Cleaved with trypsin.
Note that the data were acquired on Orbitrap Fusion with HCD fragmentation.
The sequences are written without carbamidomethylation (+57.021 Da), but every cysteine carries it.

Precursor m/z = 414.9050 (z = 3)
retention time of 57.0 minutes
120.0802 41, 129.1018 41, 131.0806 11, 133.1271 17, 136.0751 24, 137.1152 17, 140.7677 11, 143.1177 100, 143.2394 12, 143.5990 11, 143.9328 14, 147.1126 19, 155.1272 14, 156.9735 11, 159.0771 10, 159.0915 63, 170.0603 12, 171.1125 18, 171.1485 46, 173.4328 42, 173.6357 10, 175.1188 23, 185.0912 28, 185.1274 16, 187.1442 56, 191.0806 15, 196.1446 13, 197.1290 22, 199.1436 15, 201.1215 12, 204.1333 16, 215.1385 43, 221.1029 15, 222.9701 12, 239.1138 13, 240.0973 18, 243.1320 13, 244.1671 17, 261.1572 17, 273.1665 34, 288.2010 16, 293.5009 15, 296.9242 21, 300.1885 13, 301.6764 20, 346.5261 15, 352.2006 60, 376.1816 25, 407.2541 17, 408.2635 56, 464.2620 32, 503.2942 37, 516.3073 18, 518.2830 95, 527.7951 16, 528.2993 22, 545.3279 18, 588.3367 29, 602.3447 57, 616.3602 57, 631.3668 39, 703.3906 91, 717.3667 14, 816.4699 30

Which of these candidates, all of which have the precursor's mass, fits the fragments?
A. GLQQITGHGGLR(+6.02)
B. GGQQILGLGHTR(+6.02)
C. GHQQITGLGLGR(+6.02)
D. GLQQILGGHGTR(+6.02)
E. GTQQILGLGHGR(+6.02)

A fits best.

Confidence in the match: near certain
Interpreted peaks:
| m/z | ion |
|---|---|
| 143.1177 | a2 |
| 171.1125 | b2 |
| 273.1665 | y5++ |
| 301.6764 | y6++ |
| 352.2006 | y7++ |
| 408.2635 | y4 |
| 464.2620 | y9-NH3++ |
| 527.7951 | y10-H2O++ |
| 528.2993 | y5-NH3 |
| 545.3279 | y5 |
| 602.3447 | y6 |
| 703.3906 | y7 |
| 816.4699 | y8 |